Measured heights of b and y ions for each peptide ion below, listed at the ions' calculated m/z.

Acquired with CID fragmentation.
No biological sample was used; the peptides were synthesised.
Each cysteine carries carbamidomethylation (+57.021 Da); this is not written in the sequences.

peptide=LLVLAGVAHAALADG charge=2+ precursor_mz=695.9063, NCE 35
227.175 Th / 410 "b2"
262.103 Th / 921 "y3"
326.244 Th / 579 "b3"
363.182 Th / 35 "y8^2"
375.187 Th / 2329 "y4"
439.328 Th / 424 "b4"
441.227 Th / 285 "y10^2"
446.225 Th / 525 "y5"
473.298 Th / 966 "b10^2"
476.746 Th / 97 "y11^2"
508.816 Th / 2001 "b11^2"
510.365 Th / 1745 "b5"
517.262 Th / 914 "y6"
533.288 Th / 227 "y12^2"
565.358 Th / 6576 "b12^2"
567.386 Th / 802 "b6"
600.877 Th / 7631 "b13^2"
639.364 Th / 1714 "y14^2"
654.321 Th / 1075 "y7"
658.390 Th / 9999 "b14^2"
666.455 Th / 2185 "b7"
725.358 Th / 1128 "y8"
737.492 Th / 739 "b8"
824.426 Th / 536 "y9"
874.551 Th / 1157 "b9"
881.448 Th / 2220 "y10"
945.588 Th / 892 "b10"
952.485 Th / 842 "y11"
1016.625 Th / 8070 "b11"
1065.569 Th / 774 "y12"
1129.709 Th / 4462 "b12"
1164.637 Th / 559 "y13"
1200.746 Th / 1154 "b13"
1277.721 Th / 90 "y14"

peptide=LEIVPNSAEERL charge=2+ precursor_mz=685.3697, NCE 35
243.134 Th / 1828 "b2"
288.203 Th / 83 "y2"
356.218 Th / 2737 "b3"
417.246 Th / 162 "y3"
455.286 Th / 2037 "b4"
458.230 Th / 1048 "y8^2"
507.764 Th / 464 "y9^2"
546.288 Th / 186 "y4"
552.339 Th / 53 "b5"
564.306 Th / 340 "y10^2"
617.325 Th / 112 "y5"
619.822 Th / 431 "b11^2"
628.828 Th / 71 "y11^2"
666.382 Th / 48 "b6"
704.357 Th / 143 "y6"
753.414 Th / 40 "b7"
818.400 Th / 152 "y7"
824.451 Th / 79 "b8"
915.453 Th / 9999 "y8"
953.494 Th / 76 "b9"
1014.521 Th / 1059 "y9"
1082.536 Th / 77 "b10"
1127.605 Th / 633 "y10"
1238.638 Th / 7 "b11"
1256.648 Th / 10 "y11"

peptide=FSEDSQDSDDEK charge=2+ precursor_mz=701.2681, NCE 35
235.108 Th / 2064 "b2"
276.155 Th / 2607 "y2"
364.150 Th / 729 "b3"
391.182 Th / 2109 "y3"
418.667 Th / 38 "y7^2"
462.183 Th / 345 "y8^2"
479.177 Th / 4055 "b4"
506.209 Th / 2920 "y4"
566.209 Th / 2676 "b5"
584.218 Th / 2124 "y10^2"
593.241 Th / 6401 "y5"
627.734 Th / 2883 "y11^2"
694.268 Th / 1302 "b6"
708.268 Th / 5219 "y6"
809.295 Th / 3730 "b7"
836.327 Th / 3879 "y7"
896.327 Th / 814 "b8"
923.359 Th / 9574 "y8"
1011.354 Th / 1505 "b9"
1038.386 Th / 9999 "y9"
1126.381 Th / 4519 "b10"
1167.428 Th / 7226 "y10"
1254.460 Th / 1965 "y11"
1255.423 Th / 2514 "b11"

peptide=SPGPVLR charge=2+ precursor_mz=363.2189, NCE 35
175.119 Th / 438 "y1"
185.092 Th / 3479 "b2"
242.114 Th / 1286 "b3"
242.666 Th / 1876 "y4^2"
271.176 Th / 7558 "y5^2"
288.203 Th / 1043 "y2"
319.703 Th / 9999 "y6^2"
339.166 Th / 817 "b4"
387.271 Th / 1971 "y3"
438.235 Th / 136 "b5"
484.324 Th / 3947 "y4"
541.346 Th / 8583 "y5"
551.319 Th / 185 "b6"
638.398 Th / 718 "y6"

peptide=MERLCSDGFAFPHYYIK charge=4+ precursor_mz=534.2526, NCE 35
209.099 Th / 30 "b3^2"
212.134 Th / 79 "y3^2"
260.197 Th / 200 "y2"
261.090 Th / 490 "b2"
265.641 Th / 172 "b4^2"
274.150 Th / 632 "y6^3"
323.173 Th / 173 "y7^3"
345.657 Th / 912 "b5^2"
346.852 Th / 232 "y8^3"
362.195 Th / 322 "y5^2"
389.173 Th / 314 "b6^2"
395.875 Th / 257 "y9^3"
410.721 Th / 2149 "y6^2"
417.191 Th / 802 "b3"
423.260 Th / 522 "y3"
446.686 Th / 1465 "b7^2"
453.224 Th / 551 "y11^3"
475.197 Th / 721 "b8^2"
482.235 Th / 1183 "y12^3"
484.255 Th / 1008 "y7^2"
516.896 Th / 1471 "b13^3"
519.774 Th / 5058 "y8^2"
530.276 Th / 10 "b4"
535.578 Th / 9 "y13^3"
548.731 Th / 524 "b9^2"
571.250 Th / 510 "b14^3"
573.273 Th / 565 "y14^3"
584.250 Th / 592 "b10^2"
586.324 Th / 838 "y4"
593.308 Th / 1225 "y9^2"
621.819 Th / 3874 "y10^2"
625.307 Th / 4265 "y15^3"
625.604 Th / 4265 "b15^3"
657.784 Th / 710 "b11^2"
663.299 Th / 524 "b16^3"
668.321 Th / 9999 "y16^3"
679.332 Th / 2722 "y11^2"
690.306 Th / 875 "b5"
706.310 Th / 377 "b12^2"
722.848 Th / 2651 "y12^2"
723.382 Th / 2651 "y5"
777.338 Th / 322 "b6"
802.864 Th / 480 "y13^2"
820.435 Th / 1918 "y6"
856.371 Th / 298 "b14^2"
859.406 Th / 103 "y14^2"
892.365 Th / 318 "b7"
937.456 Th / 64 "y15^2"
937.903 Th / 278 "b15^2"
949.387 Th / 105 "b8"
967.504 Th / 503 "y7"
994.445 Th / 87 "b16^2"
1001.978 Th / 14 "y16^2"
1038.541 Th / 231 "y8"
1096.455 Th / 78 "b9"
1167.492 Th / 73 "b10"
1185.609 Th / 17 "y9"
1242.631 Th / 24 "y10"

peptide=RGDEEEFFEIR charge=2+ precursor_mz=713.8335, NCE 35
214.130 Th / 86 "b2"
288.203 Th / 5454 "y2"
294.125 Th / 8 "b5^2"
329.157 Th / 1903 "b3"
356.195 Th / 4 "y5^2"
358.646 Th / 26 "b6^2"
417.246 Th / 157 "y3"
432.180 Th / 25 "b7^2"
458.199 Th / 959 "b4"
485.237 Th / 14 "y7^2"
505.714 Th / 48 "b8^2"
549.759 Th / 6 "y8^2"
564.314 Th / 253 "y4"
570.236 Th / 370 "b9^2"
587.242 Th / 1221 "b5"
626.778 Th / 26 "b10^2"
716.285 Th / 123 "b6"
840.425 Th / 1284 "y6"
863.353 Th / 1146 "b7"
969.468 Th / 1504 "y7"
1010.421 Th / 1190 "b8"
1098.510 Th / 2934 "y8"
1139.464 Th / 9999 "b9"
1213.537 Th / 323 "y9"
1252.548 Th / 1295 "b10"
1270.559 Th / 975 "y10"

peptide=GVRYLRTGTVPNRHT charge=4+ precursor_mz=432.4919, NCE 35
129.066 Th / 104 "y2^2"
157.097 Th / 79 "b2"
157.103 Th / 79 "b3^2"
207.116 Th / 37 "y3^2"
208.779 Th / 40 "y5^3"
241.801 Th / 41 "y6^3"
249.154 Th / 7 "b6^3"
257.124 Th / 91 "y2"
294.491 Th / 75 "y8^3"
295.176 Th / 209 "b5^2"
312.664 Th / 3501 "y5^2"
328.174 Th / 23 "y9^3"
335.526 Th / 544 "b9^3"
362.198 Th / 53 "y6^2"
368.549 Th / 206 "b10^3"
373.227 Th / 572 "b6^2"
380.207 Th / 122 "y10^3"
412.722 Th / 855 "y7^2"
413.226 Th / 608 "y3"
423.751 Th / 4077 "b7^2"
438.914 Th / 2 "b12^3"
441.233 Th / 60 "y8^2"
452.262 Th / 195 "b8^2"
472.257 Th / 141 "y12^3"
476.262 Th / 38 "b4"
490.948 Th / 2184 "b13^3"
502.785 Th / 5380 "b9^2"
527.268 Th / 1526 "y4"
536.634 Th / 9999 "b14^3"
552.320 Th / 5512 "b10^2"
557.313 Th / 13 "y14^3"
569.807 Th / 14 "y10^2"
589.346 Th / 174 "b5"
600.846 Th / 13 "b11^2"
624.321 Th / 2531 "y5"
626.349 Th / 122 "y11^2"
657.867 Th / 195 "b12^2"
707.881 Th / 29 "y12^2"
723.390 Th / 10 "y6"
735.918 Th / 608 "b13^2"
745.447 Th / 19 "b6"
881.459 Th / 6 "y8"
1004.564 Th / 12 "b9"

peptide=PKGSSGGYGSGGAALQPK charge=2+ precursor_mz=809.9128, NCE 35
226.155 Th / 128 "b2"
244.166 Th / 1664 "y2"
283.176 Th / 273 "b3"
370.208 Th / 400 "b4"
372.224 Th / 690 "y3"
396.188 Th / 23 "b9^2"
443.243 Th / 166 "y10^2"
457.241 Th / 413 "b5"
468.215 Th / 64 "b11^2"
485.308 Th / 420 "y4"
514.262 Th / 582 "b6"
532.244 Th / 135 "b13^2"
553.285 Th / 211 "y12^2"
556.345 Th / 894 "y5"
567.762 Th / 236 "b14^2"
571.283 Th / 796 "b7"
581.796 Th / 29 "y13^2"
624.304 Th / 275 "b15^2"
625.312 Th / 212 "y14^2"
627.382 Th / 261 "y6"
684.404 Th / 601 "y7"
688.334 Th / 1369 "b16^2"
697.339 Th / 228 "y16^2"
734.347 Th / 2612 "b8"
736.860 Th / 198 "b17^2"
741.425 Th / 1532 "y8"
761.386 Th / 3217 "y17^2"
791.368 Th / 1927 "b9"
828.457 Th / 874 "y9"
878.400 Th / 995 "b10"
885.479 Th / 3828 "y10"
935.422 Th / 388 "b11"
992.443 Th / 321 "b12"
1048.542 Th / 1255 "y11"
1063.480 Th / 1188 "b13"
1105.564 Th / 1199 "y12"
1134.517 Th / 1246 "b14"
1162.585 Th / 1974 "y13"
1247.601 Th / 2668 "b15"
1249.617 Th / 1341 "y14"
1336.649 Th / 507 "y15"
1375.660 Th / 9999 "b16"
1393.671 Th / 4624 "y16"
1521.766 Th / 29 "y17"

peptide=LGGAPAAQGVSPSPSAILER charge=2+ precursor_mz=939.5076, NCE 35
299.171 Th / 27 "b4"
304.162 Th / 98 "y2"
396.224 Th / 110 "b5"
417.246 Th / 451 "y3"
467.261 Th / 245 "b6"
530.330 Th / 286 "y4"
538.298 Th / 581 "b7"
578.322 Th / 167 "y11^2"
601.367 Th / 145 "y5"
666.357 Th / 912 "b8"
670.862 Th / 134 "y13^2"
688.399 Th / 117 "y6"
706.381 Th / 229 "y14^2"
723.378 Th / 311 "b9"
785.452 Th / 1410 "y7"
790.426 Th / 8310 "y16^2"
822.447 Th / 3344 "b10"
825.944 Th / 427 "y17^2"
854.455 Th / 468 "y18^2"
872.484 Th / 323 "y8"
882.966 Th / 222 "y19^2"
909.479 Th / 1556 "b11"
969.536 Th / 6293 "y9"
1006.532 Th / 76 "b12"
1056.568 Th / 9999 "y10"
1093.564 Th / 712 "b13"
1155.637 Th / 865 "y11"
1190.616 Th / 16 "b14"
1212.658 Th / 4458 "y12"
1277.648 Th / 96 "b15"
1340.717 Th / 1900 "y13"
1348.686 Th / 206 "b16"
1411.754 Th / 939 "y14"
1461.770 Th / 632 "b17"
1482.791 Th / 144 "y15"
1574.854 Th / 130 "b18"
1579.844 Th / 634 "y16"
1703.896 Th / 358 "b19"

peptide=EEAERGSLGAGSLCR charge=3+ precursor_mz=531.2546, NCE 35
175.119 Th / 159 "y1"
224.620 Th / 161 "y3^2"
259.092 Th / 460 "b2"
268.136 Th / 592 "y4^2"
296.647 Th / 1600 "y5^2"
330.130 Th / 46 "b3"
332.166 Th / 1317 "y6^2"
335.150 Th / 2229 "y2"
360.677 Th / 3667 "y7^2"
380.167 Th / 161 "b7^2"
417.219 Th / 1571 "y8^2"
436.709 Th / 606 "b8^2"
448.234 Th / 2387 "y3"
460.735 Th / 214 "y9^2"
465.220 Th / 642 "b9^2"
489.245 Th / 438 "y10^2"
500.738 Th / 1479 "b10^2"
535.266 Th / 1160 "y4"
567.296 Th / 552 "y11^2"
572.765 Th / 513 "b12^2"
592.287 Th / 9999 "y5"
615.273 Th / 134 "b5"
629.307 Th / 190 "b13^2"
631.817 Th / 764 "y12^2"
663.324 Th / 1710 "y6"
667.336 Th / 1982 "y13^2"
709.322 Th / 258 "b14^2"
720.346 Th / 3913 "y7"
759.327 Th / 193 "b7"
833.430 Th / 182 "y8"
872.411 Th / 187 "b8"
929.432 Th / 103 "b9"
1000.469 Th / 77 "b10"
1057.491 Th / 29 "b11"

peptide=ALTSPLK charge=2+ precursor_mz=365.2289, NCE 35
147.113 Th / 135 "y1"
185.128 Th / 3464 "b2"
260.197 Th / 38 "y2"
273.168 Th / 46 "y5^2"
286.176 Th / 351 "b3"
329.710 Th / 133 "y6^2"
373.208 Th / 24 "b4"
444.282 Th / 619 "y4"
470.261 Th / 19 "b5"
545.329 Th / 9999 "y5"
583.345 Th / 115 "b6"
658.413 Th / 95 "y6"